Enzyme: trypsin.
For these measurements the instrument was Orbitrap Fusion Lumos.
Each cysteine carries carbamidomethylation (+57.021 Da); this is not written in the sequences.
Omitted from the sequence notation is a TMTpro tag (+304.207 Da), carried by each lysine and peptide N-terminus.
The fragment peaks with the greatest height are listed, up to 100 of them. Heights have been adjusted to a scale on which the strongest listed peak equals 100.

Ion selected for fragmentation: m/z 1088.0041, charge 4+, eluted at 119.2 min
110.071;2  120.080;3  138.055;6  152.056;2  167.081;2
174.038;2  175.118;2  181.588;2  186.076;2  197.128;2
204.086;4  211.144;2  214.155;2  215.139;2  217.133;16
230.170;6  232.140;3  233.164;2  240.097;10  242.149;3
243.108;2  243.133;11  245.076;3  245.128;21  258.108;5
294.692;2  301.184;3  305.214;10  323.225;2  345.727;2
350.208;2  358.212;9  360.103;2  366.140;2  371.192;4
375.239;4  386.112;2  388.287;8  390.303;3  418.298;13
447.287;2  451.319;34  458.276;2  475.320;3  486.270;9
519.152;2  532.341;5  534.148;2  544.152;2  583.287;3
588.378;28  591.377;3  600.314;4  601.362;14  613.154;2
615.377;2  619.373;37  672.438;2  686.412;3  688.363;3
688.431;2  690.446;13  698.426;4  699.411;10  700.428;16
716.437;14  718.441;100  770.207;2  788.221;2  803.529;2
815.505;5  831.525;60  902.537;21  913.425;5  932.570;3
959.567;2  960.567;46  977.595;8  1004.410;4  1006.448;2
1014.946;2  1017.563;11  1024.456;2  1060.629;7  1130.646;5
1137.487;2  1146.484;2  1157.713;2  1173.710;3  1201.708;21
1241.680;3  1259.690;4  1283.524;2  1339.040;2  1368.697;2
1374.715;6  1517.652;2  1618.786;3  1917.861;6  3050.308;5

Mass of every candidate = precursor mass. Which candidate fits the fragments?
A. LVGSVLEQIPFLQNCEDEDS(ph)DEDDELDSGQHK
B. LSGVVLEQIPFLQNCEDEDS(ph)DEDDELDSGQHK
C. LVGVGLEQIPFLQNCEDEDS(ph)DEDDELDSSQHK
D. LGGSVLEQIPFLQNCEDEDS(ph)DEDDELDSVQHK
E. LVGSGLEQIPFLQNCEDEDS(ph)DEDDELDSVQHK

D, i.e. LGGSVLEQIPFLQNCEDEDS(ph)DEDDELDSVQHK. Count the b and y ions that match: 5 for A, 5 for B, 5 for C, 19 for D and 16 for E.

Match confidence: 99%
Peak assignments: 110.07 is imm H; 120.08 is imm F; 211.14 is internal IP; 214.16 is internal QI-CO; 215.14 is internal LE-CO; 217.13 is internal PF-CO; 240.10 is internal EQ-H2O; 242.15 is internal QI; 243.11 is internal QN; 243.13 is internal LE; 245.08 is internal ED; 245.13 is internal PF; 258.11 is internal EQ; 294.69 is y_2 2+; 305.21 is whole tag; 350.21 is y_3-NH3 2+; 358.21 is internal IPF; 360.10 is internal DED; 371.19 is internal LEQ; 390.30 is a_1; 418.30 is b_1; 451.32 is y_1; 475.32 is b_2; 486.27 is internal QIPF; 519.15 is internal NCED; 532.34 is b_3; 534.15 is internal CEDE; 588.38 is y_2; 591.38 is a_4; 600.31 is internal PFLQN; 601.36 is b_4-H2O; 619.37 is b_4; 690.45 is a_5; 698.43 is y_3-H2O; 699.41 is y_3-NH3; 700.43 is b_5-H2O; 716.44 is y_3; 718.44 is b_5; 803.53 is a_6; 815.51 is y_4; 831.53 is b_6; 902.54 is y_5; 932.57 is a_7; 960.57 is b_7; 1017.56 is y_6; 1130.65 is y_7; 1173.71 is a_9; 1201.71 is b_9; 1241.68 is y_8-H2O; 1259.69 is y_8; 1374.72 is y_9; 1618.79 is y_11; 1917.86 is y_14-H3PO4; 3050.31 is y_23-H3PO4